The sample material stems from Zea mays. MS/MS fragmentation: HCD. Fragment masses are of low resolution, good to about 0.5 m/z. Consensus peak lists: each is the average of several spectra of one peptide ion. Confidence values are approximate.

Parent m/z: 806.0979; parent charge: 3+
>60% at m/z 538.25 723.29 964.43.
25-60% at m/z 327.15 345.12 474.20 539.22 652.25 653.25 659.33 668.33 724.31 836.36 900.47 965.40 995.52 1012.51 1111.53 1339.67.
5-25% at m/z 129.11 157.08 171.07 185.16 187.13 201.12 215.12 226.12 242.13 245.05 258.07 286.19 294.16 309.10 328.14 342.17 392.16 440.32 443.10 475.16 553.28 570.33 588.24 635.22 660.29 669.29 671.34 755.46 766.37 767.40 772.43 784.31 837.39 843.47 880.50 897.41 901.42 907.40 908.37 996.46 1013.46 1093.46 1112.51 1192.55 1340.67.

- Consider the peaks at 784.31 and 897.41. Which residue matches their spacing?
  The residue matching the gap of 113.10 is leucine or isoleucine (L/I), residue mass 113.08.

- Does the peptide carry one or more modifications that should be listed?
  Yes, the peptide bears oxidation on M21.

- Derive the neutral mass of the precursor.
  Taking the proton mass 1.00728 off the m/z and then multiplying by 3 gives 2415.272 Da.

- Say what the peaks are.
  y2 +FK = 294.16 | y4 +PM(ox) = 538.25 | y5 +N = 652.25 | y6 +A = 723.29 | y7 +I = 836.36 | y8 +A = 907.40 | y9 +G = 964.43 | y11 +DL = 1192.55 | b3 +SGL = 258.07 | b4 +S = 345.12 | b6 +PQ = 570.33 | b7 +T = 671.34 | b8 +L = 784.31 | b9 +L = 897.41 | b10 +D = 1012.51 | b11 +V = 1111.53 | b13 +LD = 1339.67 | b15++ +LG = 755.46 | y1-H2O = 129.11 | y5-NH3 = 635.22 | b6-NH3 = 553.28 | b8-H2O = 766.37 | b9-NH3 = 880.50 | b10-NH3 = 995.52 | b4-H2O or y5++ = 327.15 | y4 13C = 539.22 | y6 13C = 724.31 | y7 13C = 837.39 | y8 13C = 908.37 | y9 13C = 965.40 | b10-NH3 13C = 996.46 | b10 13C = 1013.46 | b11 13C = 1112.51 | b13 13C = 1340.67

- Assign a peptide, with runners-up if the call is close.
  SGLSPQTLLDVLDLGAIANPM(ox)FK [99%]

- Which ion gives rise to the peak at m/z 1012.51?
  You are looking at b10 at m/z 1012.51, which corresponds to the first 10 residues (SGLSPQTLLD), charge 1+.